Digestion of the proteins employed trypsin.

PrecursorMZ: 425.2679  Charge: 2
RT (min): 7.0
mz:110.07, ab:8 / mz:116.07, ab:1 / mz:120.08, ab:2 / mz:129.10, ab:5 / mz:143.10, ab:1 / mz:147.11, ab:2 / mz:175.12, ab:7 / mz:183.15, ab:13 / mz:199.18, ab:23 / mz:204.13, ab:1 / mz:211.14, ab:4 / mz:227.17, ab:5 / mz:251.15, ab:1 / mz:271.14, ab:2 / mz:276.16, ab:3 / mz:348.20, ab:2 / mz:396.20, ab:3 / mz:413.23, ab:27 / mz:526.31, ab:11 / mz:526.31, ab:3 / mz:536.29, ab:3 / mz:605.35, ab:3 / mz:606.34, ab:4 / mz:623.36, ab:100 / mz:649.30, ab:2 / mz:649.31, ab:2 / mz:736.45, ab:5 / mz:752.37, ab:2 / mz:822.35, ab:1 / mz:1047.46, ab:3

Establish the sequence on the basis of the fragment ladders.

The neutral mass calculated from the precursor m/z 425.2679 and charge 2+ is 848.521 Da.

Series: y; read from: C-terminus; start: water plus a proton (19.018):
y1 175.12: +156.10 = R
y2 276.16: +101.04 = T
y3 413.23: +137.07 = H
y4 526.31: +113.08 = L/I
y5 623.36: +97.05 = P
y6 736.45: +113.09 = L/I
Spacing between the final y ion and MH+: 113.08 = L/I

The match is ILPIHTR (calculated mass 848.523 Da). The steps do not tell L from I, so the letters chosen there are not shown by the ladders.

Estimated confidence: confident, 99%
Ions assigned: 175.12: y(1); 276.16: y(2); 413.23: y(3); 526.31: y(4); 623.36: y(5); 736.45: y(6); 227.17: b(2); 396.20: y(3)-NH3; 605.35: y(5)-H2O; 606.34: y(5)-NH3; 199.18: a(2); 183.15: int. LP-CO; 211.14: int. LP; 251.15: int. IH; 348.20: int. PIH; 110.07: imm H